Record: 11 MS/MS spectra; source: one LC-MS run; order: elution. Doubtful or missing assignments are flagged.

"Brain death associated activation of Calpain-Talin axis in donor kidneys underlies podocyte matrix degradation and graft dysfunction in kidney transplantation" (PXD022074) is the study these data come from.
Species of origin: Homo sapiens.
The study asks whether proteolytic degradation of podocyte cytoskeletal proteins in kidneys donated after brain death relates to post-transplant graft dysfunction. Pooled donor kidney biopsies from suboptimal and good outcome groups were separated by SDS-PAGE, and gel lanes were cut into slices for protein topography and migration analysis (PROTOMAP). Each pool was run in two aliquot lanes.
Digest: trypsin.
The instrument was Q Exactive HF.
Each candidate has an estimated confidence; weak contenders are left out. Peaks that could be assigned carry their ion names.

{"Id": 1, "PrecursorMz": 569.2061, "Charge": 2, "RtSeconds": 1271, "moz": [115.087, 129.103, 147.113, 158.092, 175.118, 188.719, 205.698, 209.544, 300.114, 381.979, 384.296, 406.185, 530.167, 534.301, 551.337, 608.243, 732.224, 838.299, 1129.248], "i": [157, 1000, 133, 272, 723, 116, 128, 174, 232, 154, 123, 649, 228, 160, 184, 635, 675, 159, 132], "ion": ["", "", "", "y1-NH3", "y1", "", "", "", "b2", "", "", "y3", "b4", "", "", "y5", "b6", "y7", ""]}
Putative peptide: C[+39.9949]RDDSDC[+57.0215]AR
Confidence: 75%

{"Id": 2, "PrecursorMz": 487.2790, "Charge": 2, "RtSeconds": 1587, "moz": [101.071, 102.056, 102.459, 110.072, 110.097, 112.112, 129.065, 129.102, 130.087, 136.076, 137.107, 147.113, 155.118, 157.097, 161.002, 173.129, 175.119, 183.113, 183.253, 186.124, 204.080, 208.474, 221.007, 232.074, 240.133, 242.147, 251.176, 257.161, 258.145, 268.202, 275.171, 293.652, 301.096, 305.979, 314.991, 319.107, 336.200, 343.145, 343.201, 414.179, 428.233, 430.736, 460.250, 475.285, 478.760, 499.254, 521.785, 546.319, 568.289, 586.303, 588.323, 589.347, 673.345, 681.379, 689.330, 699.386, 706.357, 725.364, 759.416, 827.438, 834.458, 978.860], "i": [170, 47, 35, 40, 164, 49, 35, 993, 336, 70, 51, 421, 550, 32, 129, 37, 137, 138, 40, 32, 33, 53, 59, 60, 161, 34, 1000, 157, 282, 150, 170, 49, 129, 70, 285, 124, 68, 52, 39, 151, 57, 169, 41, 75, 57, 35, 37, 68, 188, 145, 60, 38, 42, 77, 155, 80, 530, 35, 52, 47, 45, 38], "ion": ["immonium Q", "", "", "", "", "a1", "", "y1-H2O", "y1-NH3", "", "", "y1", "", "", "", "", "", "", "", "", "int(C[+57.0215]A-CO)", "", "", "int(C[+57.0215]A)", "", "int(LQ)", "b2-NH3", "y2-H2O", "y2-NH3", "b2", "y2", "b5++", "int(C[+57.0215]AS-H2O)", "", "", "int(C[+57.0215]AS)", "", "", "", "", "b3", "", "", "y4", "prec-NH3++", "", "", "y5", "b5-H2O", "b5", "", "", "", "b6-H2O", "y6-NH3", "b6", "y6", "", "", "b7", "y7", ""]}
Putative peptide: [+26.0157]-LKC[+57.0215]ASLQK
Confidence: 90%
Modified residues: an acetaldehyde adduct on the N-terminus and carbamidomethylation on C3
Organism: Homo sapiens

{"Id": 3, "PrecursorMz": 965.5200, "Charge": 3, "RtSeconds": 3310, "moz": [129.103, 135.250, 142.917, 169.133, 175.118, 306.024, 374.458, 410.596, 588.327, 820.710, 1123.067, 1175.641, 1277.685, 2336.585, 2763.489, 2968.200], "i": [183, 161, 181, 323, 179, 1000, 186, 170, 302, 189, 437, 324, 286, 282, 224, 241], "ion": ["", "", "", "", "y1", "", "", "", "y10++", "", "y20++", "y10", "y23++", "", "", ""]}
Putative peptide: EPIPVLPTVHYNMGGIPTNYKGQVLR selected as M+1
Confidence: 60%

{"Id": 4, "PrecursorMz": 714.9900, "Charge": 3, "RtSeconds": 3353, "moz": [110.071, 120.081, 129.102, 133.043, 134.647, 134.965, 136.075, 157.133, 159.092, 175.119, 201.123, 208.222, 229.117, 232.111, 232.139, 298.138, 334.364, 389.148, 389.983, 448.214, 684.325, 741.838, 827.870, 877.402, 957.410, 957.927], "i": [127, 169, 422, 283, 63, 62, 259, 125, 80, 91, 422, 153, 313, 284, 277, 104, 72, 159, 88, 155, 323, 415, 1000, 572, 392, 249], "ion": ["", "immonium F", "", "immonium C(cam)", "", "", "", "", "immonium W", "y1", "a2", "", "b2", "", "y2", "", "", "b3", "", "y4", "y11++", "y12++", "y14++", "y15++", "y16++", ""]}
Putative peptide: VEC[+57.0215]VGDDIAWMRFDSEGR selected as M+1
Confidence: 90%
Modified residues: carbamidomethylation on C3
Organism: Homo sapiens

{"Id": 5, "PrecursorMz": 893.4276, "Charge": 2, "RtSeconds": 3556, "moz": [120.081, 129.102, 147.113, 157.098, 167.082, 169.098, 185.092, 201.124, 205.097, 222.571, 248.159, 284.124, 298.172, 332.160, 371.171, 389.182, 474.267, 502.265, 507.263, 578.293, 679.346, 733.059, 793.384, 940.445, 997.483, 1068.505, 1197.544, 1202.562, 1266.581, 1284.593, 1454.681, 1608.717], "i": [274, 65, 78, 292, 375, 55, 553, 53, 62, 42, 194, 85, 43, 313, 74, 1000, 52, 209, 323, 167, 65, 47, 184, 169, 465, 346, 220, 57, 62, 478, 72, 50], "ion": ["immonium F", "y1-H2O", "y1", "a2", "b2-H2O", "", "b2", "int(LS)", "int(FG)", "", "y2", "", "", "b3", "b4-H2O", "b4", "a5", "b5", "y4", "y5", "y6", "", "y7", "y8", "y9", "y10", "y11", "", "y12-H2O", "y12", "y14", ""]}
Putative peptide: [+42.0106]-AAFGLSEAGFNTAC[+57.0215]VTK
Confidence: 85%
Modified residues: acetylation on the N-terminus and carbamidomethylation on C14
Organism: Homo sapiens

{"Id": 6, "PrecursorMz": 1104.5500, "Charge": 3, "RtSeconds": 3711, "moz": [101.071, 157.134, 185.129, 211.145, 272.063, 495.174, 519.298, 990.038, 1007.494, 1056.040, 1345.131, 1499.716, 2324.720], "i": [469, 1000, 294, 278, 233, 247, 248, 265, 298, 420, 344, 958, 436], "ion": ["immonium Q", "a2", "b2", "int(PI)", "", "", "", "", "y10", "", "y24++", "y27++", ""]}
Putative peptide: ALQPIVSEEEWAHTKQLVDEFQASGGVGER selected as M+1
Confidence: 55%
Could also be: ALQ[+0.9840]PIVSEEEWAHTKQLVDEFQASGGVGER (confidence 5%)

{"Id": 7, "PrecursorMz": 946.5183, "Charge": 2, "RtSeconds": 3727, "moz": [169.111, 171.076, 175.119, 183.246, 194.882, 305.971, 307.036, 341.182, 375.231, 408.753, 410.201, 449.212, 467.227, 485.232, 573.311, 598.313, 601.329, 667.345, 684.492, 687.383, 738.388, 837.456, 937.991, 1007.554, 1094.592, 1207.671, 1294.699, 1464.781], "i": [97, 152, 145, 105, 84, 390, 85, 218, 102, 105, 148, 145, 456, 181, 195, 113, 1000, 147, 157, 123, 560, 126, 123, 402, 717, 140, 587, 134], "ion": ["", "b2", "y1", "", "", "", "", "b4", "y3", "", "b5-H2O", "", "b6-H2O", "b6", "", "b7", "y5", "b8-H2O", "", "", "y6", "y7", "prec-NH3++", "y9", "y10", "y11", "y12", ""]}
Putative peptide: [+42.0106]-AGLGSGLSLSGLVHPELSR
Confidence: 90%
Modified residues: acetylation on the N-terminus
Organism: Homo sapiens

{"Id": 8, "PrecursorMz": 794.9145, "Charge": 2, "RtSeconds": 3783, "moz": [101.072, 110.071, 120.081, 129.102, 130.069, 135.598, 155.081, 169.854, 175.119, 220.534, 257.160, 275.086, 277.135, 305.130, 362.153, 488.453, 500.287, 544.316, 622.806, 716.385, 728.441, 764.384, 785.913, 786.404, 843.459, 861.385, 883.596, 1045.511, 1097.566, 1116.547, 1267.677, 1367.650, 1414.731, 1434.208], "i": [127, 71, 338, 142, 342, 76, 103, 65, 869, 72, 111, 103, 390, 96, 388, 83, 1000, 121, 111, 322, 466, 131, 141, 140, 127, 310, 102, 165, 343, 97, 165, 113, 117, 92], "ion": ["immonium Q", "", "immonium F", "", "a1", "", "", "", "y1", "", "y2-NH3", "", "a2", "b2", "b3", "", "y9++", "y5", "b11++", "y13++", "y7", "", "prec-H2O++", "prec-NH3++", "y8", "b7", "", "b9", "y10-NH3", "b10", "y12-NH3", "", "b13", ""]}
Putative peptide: [+26.0157]-MFGIDRDAIAQAVR
Confidence: 90%
Modified residues: an acetaldehyde adduct on the N-terminus
Organism: Homo sapiens

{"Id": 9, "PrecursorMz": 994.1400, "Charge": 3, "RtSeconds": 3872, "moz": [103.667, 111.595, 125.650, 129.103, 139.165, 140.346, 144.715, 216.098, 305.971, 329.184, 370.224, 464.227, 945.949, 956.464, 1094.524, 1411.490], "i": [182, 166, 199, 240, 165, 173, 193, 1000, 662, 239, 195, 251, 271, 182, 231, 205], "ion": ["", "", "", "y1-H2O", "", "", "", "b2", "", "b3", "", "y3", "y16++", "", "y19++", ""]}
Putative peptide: TNLAMM[+15.9949]NPSLPGWKVEC[+57.0215]VGDDIAWMK selected as M+1
Confidence: 30%
Could also be: TNLAM[+15.9949]MNPSLPGWKVEC[+57.0215]VGDDIAWMK selected as M+1 (confidence 25%)

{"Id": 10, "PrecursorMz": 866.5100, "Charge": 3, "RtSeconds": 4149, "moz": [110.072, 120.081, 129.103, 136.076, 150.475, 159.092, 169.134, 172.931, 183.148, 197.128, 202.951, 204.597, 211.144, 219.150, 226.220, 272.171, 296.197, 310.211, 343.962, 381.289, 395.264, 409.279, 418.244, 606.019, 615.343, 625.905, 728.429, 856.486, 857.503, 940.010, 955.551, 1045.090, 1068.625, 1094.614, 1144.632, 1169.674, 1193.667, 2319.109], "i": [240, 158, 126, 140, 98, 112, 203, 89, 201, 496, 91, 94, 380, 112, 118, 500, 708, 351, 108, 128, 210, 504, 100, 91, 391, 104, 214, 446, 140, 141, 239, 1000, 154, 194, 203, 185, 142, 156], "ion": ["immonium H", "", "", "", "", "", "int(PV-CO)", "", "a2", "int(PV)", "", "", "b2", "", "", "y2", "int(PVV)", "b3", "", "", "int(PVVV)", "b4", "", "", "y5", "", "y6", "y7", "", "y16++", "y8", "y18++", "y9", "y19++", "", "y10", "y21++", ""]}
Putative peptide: LPVVVPLHSLDEKTLVQILTEPR selected as M+1
Confidence: 99%
Modified residues: none
Organism: Homo sapiens

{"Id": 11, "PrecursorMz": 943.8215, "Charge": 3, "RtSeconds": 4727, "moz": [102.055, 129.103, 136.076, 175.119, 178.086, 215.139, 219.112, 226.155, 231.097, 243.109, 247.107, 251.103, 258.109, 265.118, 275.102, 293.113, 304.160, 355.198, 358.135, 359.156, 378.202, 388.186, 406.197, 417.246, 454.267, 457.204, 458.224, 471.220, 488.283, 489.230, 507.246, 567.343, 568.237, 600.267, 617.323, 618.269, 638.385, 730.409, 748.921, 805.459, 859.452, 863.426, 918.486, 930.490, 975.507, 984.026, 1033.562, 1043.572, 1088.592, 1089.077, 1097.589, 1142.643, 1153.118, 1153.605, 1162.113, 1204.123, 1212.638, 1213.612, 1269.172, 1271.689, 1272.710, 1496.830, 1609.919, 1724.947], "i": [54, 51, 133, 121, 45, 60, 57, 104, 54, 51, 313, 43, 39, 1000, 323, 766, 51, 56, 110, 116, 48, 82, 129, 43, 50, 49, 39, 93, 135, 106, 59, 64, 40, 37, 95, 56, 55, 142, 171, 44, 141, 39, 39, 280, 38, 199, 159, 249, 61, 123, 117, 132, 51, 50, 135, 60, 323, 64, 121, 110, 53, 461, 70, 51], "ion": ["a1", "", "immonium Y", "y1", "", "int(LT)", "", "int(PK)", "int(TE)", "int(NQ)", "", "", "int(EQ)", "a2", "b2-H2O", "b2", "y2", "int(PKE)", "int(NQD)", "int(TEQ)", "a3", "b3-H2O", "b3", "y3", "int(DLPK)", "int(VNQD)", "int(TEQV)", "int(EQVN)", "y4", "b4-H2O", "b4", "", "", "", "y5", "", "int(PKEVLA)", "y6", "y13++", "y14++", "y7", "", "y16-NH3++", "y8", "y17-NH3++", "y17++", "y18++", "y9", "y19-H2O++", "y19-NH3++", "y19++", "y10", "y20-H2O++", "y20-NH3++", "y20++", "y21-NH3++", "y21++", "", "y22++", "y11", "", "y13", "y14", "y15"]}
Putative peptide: [+42.0106]-SYLTEQVNQDLPKEVLAELEALER
Confidence: 85%
Modified residues: acetylation on the N-terminus
Organism: Homo sapiens